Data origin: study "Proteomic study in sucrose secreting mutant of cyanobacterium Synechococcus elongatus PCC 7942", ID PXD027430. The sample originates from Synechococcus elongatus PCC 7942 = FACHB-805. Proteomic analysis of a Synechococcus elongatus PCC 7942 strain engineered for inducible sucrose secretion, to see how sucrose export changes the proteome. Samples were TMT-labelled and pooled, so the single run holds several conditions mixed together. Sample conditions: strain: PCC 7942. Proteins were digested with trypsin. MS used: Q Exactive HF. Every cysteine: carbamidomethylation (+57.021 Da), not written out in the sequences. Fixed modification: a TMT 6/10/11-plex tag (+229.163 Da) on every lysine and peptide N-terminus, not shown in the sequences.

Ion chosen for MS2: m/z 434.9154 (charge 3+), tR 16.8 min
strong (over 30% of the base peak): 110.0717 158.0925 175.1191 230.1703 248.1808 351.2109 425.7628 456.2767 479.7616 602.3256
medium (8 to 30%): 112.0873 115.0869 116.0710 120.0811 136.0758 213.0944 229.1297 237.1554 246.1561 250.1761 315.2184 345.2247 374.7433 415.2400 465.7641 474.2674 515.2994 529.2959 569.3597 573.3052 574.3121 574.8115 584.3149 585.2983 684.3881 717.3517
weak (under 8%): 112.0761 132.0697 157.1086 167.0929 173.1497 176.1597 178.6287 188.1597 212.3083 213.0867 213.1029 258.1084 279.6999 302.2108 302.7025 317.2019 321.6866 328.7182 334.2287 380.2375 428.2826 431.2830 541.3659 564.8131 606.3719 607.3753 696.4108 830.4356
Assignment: SRLDQEVAR (confident)
Formula: C51[13C]4H96N17[15N]O18 | Mass error: -0.8 ppm | Share of listed intensity explained: 55% | Cleavages seen: 8 of 8 | Observed mass: 1301.724 Da | Residues whose order the peaks leave open: none
Labelled peaks: 112.0873: immonium R-NH3, 157.1086: y1-H2O, 158.0925: y1-NH3, 175.1191: y1, 229.1297: y2-NH3, 230.1703: cleaved tag, 237.1554: b2++, 246.1561: y2, 258.1084: int QE, 317.2019: b1, 345.2247: y3, 351.2109: b4++, 415.2400: b5++, 456.2767: b2-NH3, 474.2674: y4, 479.7616: b6++, 529.2959: b7++, 564.8131: b8++, 569.3597: b3-NH3, 584.3149: y5-H2O, 585.2983: y5-NH3, 602.3256: y5, 684.3881: b4-NH3, 717.3517: y6, 830.4356: y7